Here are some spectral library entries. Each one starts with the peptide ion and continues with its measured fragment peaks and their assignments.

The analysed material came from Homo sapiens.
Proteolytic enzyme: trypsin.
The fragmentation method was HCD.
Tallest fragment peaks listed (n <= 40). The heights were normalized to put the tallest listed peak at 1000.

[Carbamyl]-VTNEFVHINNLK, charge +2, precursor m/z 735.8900
-----
110.072 ... 491 [H immonium]
115.087 ... 992 [a1]
120.081 ... 359 [F immonium]
129.103 ... 803 [y1-H2O]
130.086 ... 294 [y1-NH3]
136.076 ... 258
143.081 ... 793 [b1]
143.118 ... 311
147.113 ... 521 [y1]
171.112 ... 358
172.071 ... 169
173.128 ... 240
175.119 ... 239
201.123 ... 298
216.098 ... 499 [internal TN]
226.117 ... 150 [b2-H2O]
244.092 ... 231 [internal NE]
244.129 ... 176 [b2]
251.150 ... 92 [internal HI]
260.197 ... 291 [y2]
286.140 ... 793
342.177 ... 189 [internal INN]
345.140 ... 480 [internal TNE]
371.227 ... 133
384.201 ... 223 [internal FVH]
471.259 ... 173 [y4-NH3]
487.212 ... 259 [b4]
488.281 ... 416 [y4]
537.780 ... 90
591.272 ... 152
592.322 ... 157
601.366 ... 376 [y5]
678.351 ... 221
738.426 ... 566 [y6]
739.420 ... 231
837.500 ... 302 [y7]
977.504 ... 154
984.558 ... 159 [y8]
1074.558 ... 1000
1126.480 ... 119
-----
Match probability: 99%

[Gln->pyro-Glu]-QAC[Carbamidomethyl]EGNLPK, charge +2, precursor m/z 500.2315
-----
183.076 ... 152 [b2]
190.118 ... 47
199.071 ... 165
200.102 ... 57
226.155 ... 153 [y2-H2O]
240.134 ... 46
244.166 ... 1000 [y2]
252.098 ... 66
262.086 ... 48 [internal C[Carbamidomethyl]E-CO]
268.165 ... 51
283.105 ... 54 [internal EGN-H2O]
283.144 ... 111
290.080 ... 202 [internal C[Carbamidomethyl]E]
301.114 ... 79 [internal EGN]
306.048 ... 46
315.112 ... 81 [a3]
330.059 ... 54
343.107 ... 539 [b3]
345.682 ... 52
347.101 ... 46 [internal C[Carbamidomethyl]EG]
348.071 ... 105
357.249 ... 136 [y3]
371.205 ... 58
400.192 ... 133 [y7-H2O²⁺]
400.688 ... 58 [y7-NH3²⁺]
409.198 ... 178 [y7²⁺]
456.293 ... 73
457.244 ... 89
461.145 ... 52 [internal C[Carbamidomethyl]EGN]
472.149 ... 93 [b4]
511.288 ... 80 [y5-NH3]
528.314 ... 730 [y5]
560.304 ... 103
639.347 ... 164 [y6-H2O]
640.335 ... 68 [y6-NH3]
643.217 ... 57 [b6]
657.357 ... 546 [y6]
741.403 ... 104
756.297 ... 203 [b7]
817.385 ... 73 [y7]
-----
Match probability: 99%

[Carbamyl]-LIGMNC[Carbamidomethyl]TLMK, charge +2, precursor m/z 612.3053
-----
182.081 ... 23
188.070 ... 69
199.181 ... 162
205.097 ... 140
221.092 ... 38
225.123 ... 46
227.175 ... 35
228.135 ... 37
243.134 ... 39
244.163 ... 31
249.124 ... 122
259.108 ... 42
270.149 ... 23
270.181 ... 129 [b2]
277.118 ... 170
278.153 ... 47 [y2]
284.196 ... 58
287.169 ... 68
318.180 ... 74
327.203 ... 140 [b3]
334.141 ... 22
336.137 ... 129
391.237 ... 57 [y3]
399.253 ... 22
471.204 ... 22
492.288 ... 74 [y4]
534.259 ... 50 [y9²⁺]
542.247 ... 36
569.361 ... 70
652.309 ... 79 [y5]
659.255 ... 25
675.336 ... 61
677.275 ... 43
766.358 ... 254 [y6]
801.434 ... 197
897.396 ... 177 [y7]
903.439 ... 35
954.420 ... 1000 [y8]
964.503 ... 40
1067.501 ... 233 [y9]
-----
Match probability: 99%

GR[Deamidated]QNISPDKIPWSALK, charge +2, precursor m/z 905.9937
-----
120.081 ... 84
129.102 ... 215 [y1-H2O]
130.086 ... 66 [y1-NH3]
147.113 ... 118 [y1]
159.092 ... 80 [W immonium]
171.076 ... 68
172.109 ... 85
215.114 ... 119 [b2]
243.108 ... 154 [internal QN]
260.198 ... 117 [y2]
326.144 ... 128 [b3-NH3]
331.235 ... 105 [y3]
341.182 ... 146 [internal PDK]
343.172 ... 83 [b3]
371.172 ... 71 [internal PWS]
418.266 ... 159 [y4]
428.214 ... 101 [internal SPDK]
440.190 ... 162 [b4-NH3]
442.208 ... 109 [internal PWSA]
457.214 ... 98 [b4]
508.250 ... 67
527.294 ... 100
536.246 ... 75
541.296 ... 72
553.273 ... 109 [b5-NH3]
555.291 ... 111 [internal PWSAL]
570.298 ... 87 [b5]
683.383 ... 71 [y6-H2O]
701.397 ... 1000 [y6]
798.935 ... 72 [y14²⁺]
814.479 ... 83 [y7]
884.498 ... 126
895.465 ... 71
897.469 ... 105 [precursor-NH3²⁺]
942.569 ... 77 [y8]
1093.556 ... 73 [b10-NH3]
1154.658 ... 397 [y10]
1241.688 ... 534 [y11]
1354.757 ... 84 [y12]
1468.790 ... 71 [y13]
-----
Match probability: 98%